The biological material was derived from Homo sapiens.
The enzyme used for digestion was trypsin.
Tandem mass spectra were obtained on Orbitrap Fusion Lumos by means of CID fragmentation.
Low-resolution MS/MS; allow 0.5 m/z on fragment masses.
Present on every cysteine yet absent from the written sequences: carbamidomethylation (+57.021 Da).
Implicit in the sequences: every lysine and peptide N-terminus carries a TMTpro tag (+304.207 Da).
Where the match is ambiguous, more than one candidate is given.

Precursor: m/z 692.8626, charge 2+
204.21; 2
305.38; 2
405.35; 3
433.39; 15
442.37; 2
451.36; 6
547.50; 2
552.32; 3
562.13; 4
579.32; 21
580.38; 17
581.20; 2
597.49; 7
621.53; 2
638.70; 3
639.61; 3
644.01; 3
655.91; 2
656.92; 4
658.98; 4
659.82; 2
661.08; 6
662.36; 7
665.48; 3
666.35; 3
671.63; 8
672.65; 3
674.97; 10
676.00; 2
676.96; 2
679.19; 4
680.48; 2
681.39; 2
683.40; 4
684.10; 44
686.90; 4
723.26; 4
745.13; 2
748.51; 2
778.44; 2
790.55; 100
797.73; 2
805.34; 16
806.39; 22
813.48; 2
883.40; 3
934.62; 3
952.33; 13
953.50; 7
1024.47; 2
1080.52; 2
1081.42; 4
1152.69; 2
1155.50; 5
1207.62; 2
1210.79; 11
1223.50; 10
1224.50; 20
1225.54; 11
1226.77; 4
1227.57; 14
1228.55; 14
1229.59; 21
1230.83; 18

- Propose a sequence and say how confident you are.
  * QFPEFQER (confidence 0.99)

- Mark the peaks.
  y4 at 579.32 | y6 at 805.34 | y7 at 952.33 | b1 at 433.39 | b4 at 806.39 | b6 at 1081.42 | b7 at 1210.79 | a1 at 405.35 | a2 at 552.32 | a4 at 778.44 | p-H2O^2+ at 684.10

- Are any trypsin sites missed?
  The peptide contains none.

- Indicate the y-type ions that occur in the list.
  y4, y6 and y7.